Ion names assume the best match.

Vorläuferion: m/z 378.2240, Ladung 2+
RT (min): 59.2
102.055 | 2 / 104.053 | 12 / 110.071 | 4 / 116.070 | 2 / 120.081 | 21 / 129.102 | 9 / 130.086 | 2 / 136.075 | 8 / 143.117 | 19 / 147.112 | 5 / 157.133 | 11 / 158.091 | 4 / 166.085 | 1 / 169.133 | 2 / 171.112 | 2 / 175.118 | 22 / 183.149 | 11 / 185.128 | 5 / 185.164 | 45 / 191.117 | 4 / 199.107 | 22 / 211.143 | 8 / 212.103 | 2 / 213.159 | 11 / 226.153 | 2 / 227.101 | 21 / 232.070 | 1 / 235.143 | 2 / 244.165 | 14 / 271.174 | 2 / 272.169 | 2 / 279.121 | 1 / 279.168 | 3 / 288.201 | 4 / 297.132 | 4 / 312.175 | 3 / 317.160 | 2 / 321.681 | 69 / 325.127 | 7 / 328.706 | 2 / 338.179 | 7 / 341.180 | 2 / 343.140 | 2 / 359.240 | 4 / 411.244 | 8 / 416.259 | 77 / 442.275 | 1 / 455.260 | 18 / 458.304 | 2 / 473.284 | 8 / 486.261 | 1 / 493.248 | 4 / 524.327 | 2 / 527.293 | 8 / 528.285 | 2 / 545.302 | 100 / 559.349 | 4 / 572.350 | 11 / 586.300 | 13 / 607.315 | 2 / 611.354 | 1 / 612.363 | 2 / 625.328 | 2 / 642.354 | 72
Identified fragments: 175.118 y1 +R, 288.201 y2 +L, 359.240 y3 +A, 416.259 y4 +G, 545.302 y5 +E, 642.354 y6 +P, 321.681 y6^2, 211.143 b2 +LP, 158.091 y1-NH3, 271.174 y2-NH3, 527.293 y5-H2O, 625.328 y6-NH3, 183.149 a2, 157.133 int(AL-CO), 185.128 int(AL), 199.107 int(PE-CO), 227.101 int(PE), 102.055 immonium E
Plausible peptides: {"LPEGALR": "99%"}
Elemental formula: C33H58N10O10; Precursor mass error: -0.4 ppm; Share of listed intensity explained: 61%; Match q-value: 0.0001; Protein: Large ribosomal subunit protein bL9 (rplI, Q9KUY9); Location: 117-123; Species: Vibrio cholerae; Measured neutral mass: 754.433 Da; Order not shown by the fragments: none

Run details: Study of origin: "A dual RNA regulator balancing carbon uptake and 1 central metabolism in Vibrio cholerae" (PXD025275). The sample is from Vibrio cholerae O1 biovar El Tor str. N16961. Sample conditions: material: cell lysate immunoprecipitate; genotype: wild type with empty vector control; treatment: anti-FLAG pull-down; medium: LB; time: mid-log phase. The digest was prepared with trypsin. Instrument and fragmentation method: Q Exactive Plus, HCD.